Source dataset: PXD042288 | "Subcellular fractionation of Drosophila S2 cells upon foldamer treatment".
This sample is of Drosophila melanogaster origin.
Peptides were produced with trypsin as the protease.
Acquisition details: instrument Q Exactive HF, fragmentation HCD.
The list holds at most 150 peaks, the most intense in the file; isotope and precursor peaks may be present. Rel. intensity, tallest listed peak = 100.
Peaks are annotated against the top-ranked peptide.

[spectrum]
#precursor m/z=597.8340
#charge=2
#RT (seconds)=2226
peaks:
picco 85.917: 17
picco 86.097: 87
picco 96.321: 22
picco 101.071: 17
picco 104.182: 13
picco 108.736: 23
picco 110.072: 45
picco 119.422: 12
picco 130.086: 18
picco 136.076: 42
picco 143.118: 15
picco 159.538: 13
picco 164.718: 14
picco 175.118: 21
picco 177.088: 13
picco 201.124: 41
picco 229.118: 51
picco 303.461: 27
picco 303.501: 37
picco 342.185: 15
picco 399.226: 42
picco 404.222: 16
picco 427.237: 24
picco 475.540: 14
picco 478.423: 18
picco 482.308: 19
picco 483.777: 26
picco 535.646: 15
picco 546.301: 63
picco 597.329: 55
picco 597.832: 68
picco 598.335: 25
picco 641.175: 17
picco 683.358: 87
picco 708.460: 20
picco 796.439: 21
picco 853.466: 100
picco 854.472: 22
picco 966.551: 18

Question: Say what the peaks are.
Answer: 86.097 imm(L/I); 101.071 imm(Q); 110.072 imm(H); 175.118 y1; 201.124 a2; 229.118 b2; 342.185 y6++; 399.226 b4; 404.222 y3; 427.237 y8++; 483.777 y9++; 546.301 y5; 597.832 precursor++; 598.335 precursor++ isotope; 683.358 y6; 796.439 y7; 853.466 y8; 854.472 y8 isotope; 966.551 y9

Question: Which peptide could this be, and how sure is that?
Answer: DLIGIHAATQR 99%

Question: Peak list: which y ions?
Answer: y1, y3, y5, y6, y7, y8 and y9.

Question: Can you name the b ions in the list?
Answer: b2 and b4.